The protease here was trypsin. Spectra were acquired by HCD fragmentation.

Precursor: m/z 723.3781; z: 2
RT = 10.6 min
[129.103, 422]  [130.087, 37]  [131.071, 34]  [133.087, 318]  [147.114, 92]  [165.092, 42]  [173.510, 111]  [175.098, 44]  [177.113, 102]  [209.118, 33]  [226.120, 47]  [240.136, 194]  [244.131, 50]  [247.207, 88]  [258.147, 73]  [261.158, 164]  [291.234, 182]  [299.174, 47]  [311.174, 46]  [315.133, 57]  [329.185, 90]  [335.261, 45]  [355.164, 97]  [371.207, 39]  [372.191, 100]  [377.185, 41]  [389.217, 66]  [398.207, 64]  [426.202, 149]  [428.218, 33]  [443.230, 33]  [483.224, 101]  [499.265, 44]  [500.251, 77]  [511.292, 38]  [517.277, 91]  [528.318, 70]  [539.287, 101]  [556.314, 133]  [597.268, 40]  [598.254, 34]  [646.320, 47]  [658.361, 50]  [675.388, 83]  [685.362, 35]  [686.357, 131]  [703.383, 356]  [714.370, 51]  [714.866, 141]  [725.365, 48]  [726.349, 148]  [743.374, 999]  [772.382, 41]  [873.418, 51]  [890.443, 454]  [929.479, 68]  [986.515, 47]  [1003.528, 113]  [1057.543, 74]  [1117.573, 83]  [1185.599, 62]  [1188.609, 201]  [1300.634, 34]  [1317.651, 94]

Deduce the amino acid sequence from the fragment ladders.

Converting the precursor at m/z 723.3781 (2+) to neutral mass gives 1444.742 Da.

y series from the C-terminal end, starting value H2O + H+ (19.018):
y1 147.114: +128.096 = K
y2 261.158: +114.044 = N
y3 389.217: +128.059 = Q
y4 517.277: +128.060 = Q
y5 646.320: +129.043 = E
y6 743.374: +97.054 = P
y7 890.443: +147.069 = F
y8 1003.528: +113.085 = L/I
y9 1117.573: +114.045 = N
y10 1188.609: +71.036 = A
y11 1317.651: +129.042 = E
Last y ion to whole peptide (MH+): 128.10 = K

b ions: N-terminus first, starting mass one proton (1.007):
b2 258.147: +257.140 = a gap consistent with E + K, or R + T
b3 329.185: +71.038 = A
b4 443.230: +114.045 = N
b5 556.314: +113.084 = L/I
b6 703.383: +147.069 = F
b8 929.479: +226.096 = a gap consistent with E + P
b9 1057.543: +128.064 = Q
b10 1185.599: +128.056 = Q
Final b -> MH+ less water: 242.14 = a gap consistent with E + L/I, or K + N

Sequence matched: KEANLFPEQQNK (theoretical mass 1444.731 Da). Telling L from I takes more than these masses.

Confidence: almost certain, 99%
Peak assignments: y1+ +K 147.114, y2+ +N 261.158, y3+ +Q 389.217, y4+ +Q 517.277, y5+ +E 646.320, y6+ +P 743.374, y6++ 372.191, y7+ +F 890.443, y8+ +L 1003.528, y9+ +N 1117.573, y10+ +A 1188.609, y11+ +E 1317.651, b2+ +KE 258.147, b3+ +A 329.185, b4+ +N 443.230, b5+ +L 556.314, b6+ +F 703.383, b8+ +PE 929.479, b9+ +Q 1057.543, b10+ +Q 1185.599, y1-H2O+ 129.103, y1-NH3+ 130.087, y2-NH3+ 244.131, y3-H2O+ 371.207, y4-H2O+ 499.265, y4-NH3+ 500.251, y6-H2O+ 725.365, y6-NH3+ 726.349, y7-NH3+ 873.418, y11-NH3+ 1300.634, b2-H2O+ 240.136, b3-H2O+ 311.174, b4-NH3+ 426.202, b5-NH3+ 539.287, b6-NH3+ 686.357, a5+ 528.318, a6+ 675.388, p-H2O++ 714.370, p-NH3++ 714.866, int. ANL 299.174, int. EAN 315.133, int. PEQ 355.164, int. EANL 428.218, int. PEQQ 483.224, int. PEQQN 597.268